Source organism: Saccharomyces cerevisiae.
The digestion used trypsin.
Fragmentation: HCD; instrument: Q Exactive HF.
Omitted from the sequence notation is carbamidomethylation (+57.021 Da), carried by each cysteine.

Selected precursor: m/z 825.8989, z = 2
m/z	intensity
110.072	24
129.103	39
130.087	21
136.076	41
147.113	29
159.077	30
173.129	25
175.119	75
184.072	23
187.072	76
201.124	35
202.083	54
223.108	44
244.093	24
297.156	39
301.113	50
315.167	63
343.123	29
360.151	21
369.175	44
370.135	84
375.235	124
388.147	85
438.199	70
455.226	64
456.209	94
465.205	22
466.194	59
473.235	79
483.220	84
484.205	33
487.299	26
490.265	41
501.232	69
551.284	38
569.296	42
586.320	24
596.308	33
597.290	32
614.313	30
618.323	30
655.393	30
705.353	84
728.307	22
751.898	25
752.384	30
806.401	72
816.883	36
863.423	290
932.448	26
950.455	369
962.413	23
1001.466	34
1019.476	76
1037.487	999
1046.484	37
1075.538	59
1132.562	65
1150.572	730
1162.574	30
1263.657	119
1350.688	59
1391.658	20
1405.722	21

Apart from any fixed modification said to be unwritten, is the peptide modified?
None to report.

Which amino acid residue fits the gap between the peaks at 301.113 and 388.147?
The distance between the peaks is 87.034, which fits the residue mass of serine (S), 87.032.

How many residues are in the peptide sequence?
Residue count: 16.

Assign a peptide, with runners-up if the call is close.
GENSLLSSGTSQDSLR (prob. 99%)

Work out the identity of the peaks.
m/z 159.077: a2
m/z 173.129: internal SL-CO
m/z 175.119: y1
m/z 184.072: internal NS-H2O
m/z 187.072: b2
m/z 201.124: internal SL
m/z 202.083: internal NS
m/z 244.093: internal EN
m/z 297.156: internal NSL-H2O
m/z 301.113: b3
m/z 315.167: internal NSL
m/z 360.151: a4
m/z 370.135: b4-H2O
m/z 375.235: y3
m/z 388.147: b4
m/z 473.235: y4-NH3
m/z 483.220: b5-H2O
m/z 484.205: b5-NH3
m/z 490.265: y4
m/z 501.232: b5
m/z 586.320: a6
m/z 596.308: b6-H2O
m/z 597.290: b6-NH3
m/z 614.313: b6
m/z 618.323: y5
m/z 705.353: y6
m/z 806.401: y7
m/z 863.423: y8
m/z 932.448: y9-H2O
m/z 950.455: y9
m/z 1019.476: y10-H2O
m/z 1037.487: y10
m/z 1132.562: y11-H2O
m/z 1150.572: y11
m/z 1263.657: y12
m/z 1350.688: y13

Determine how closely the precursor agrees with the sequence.
We calculate m/z 825.9001, so the error is -1.5 ppm.

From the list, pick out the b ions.
b2, b3, b4, b5 and b6.

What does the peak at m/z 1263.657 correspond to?
The identity of the m/z 1263.657 peak is y12: the last 12 residues (LLSSGTSQDSLR), charge 1+.

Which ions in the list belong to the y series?
y1, y3, y4, y5, y6, y7, y8, y9, y10, y11, y12 and y13.